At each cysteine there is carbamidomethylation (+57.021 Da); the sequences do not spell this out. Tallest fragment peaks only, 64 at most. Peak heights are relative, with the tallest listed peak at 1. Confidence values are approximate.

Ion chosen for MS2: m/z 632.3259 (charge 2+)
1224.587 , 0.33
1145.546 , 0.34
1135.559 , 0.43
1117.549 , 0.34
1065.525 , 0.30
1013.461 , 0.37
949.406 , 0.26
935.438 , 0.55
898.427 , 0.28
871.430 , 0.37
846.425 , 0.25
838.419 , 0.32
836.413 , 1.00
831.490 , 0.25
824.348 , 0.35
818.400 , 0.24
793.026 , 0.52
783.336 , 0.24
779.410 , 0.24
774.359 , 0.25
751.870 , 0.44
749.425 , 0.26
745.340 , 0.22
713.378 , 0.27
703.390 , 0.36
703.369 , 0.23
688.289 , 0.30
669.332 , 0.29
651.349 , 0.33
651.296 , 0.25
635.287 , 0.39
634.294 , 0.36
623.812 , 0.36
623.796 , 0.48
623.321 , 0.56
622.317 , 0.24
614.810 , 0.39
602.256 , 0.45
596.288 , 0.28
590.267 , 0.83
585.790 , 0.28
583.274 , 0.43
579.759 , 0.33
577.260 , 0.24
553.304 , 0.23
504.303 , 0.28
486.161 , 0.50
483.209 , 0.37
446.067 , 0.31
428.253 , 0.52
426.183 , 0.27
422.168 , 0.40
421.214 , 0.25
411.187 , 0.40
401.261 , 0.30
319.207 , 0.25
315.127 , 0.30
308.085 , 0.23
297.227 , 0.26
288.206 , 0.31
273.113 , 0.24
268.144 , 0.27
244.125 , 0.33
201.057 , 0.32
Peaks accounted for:
428.253	b4
590.267	y5
623.321	prec-H2O++
623.812	prec-NH3++
818.400	y7-H2O
836.413	y7
1117.549	y10-H2O
1135.559	y10
Call: KAEVFVTCPGR (prob. 25%) / something unlisted (prob. 75%)

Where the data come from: Organisms in this study: Saccharomyces cerevisiae and Escherichia coli str. K-12 substr. W3110. Recorded for this sample: extract: newly synthesised protein eluate (amino acid-blocked streptavidin beads). Peptides were produced with trypsin as the protease. Run on Bruker Daltonics timsTOF series.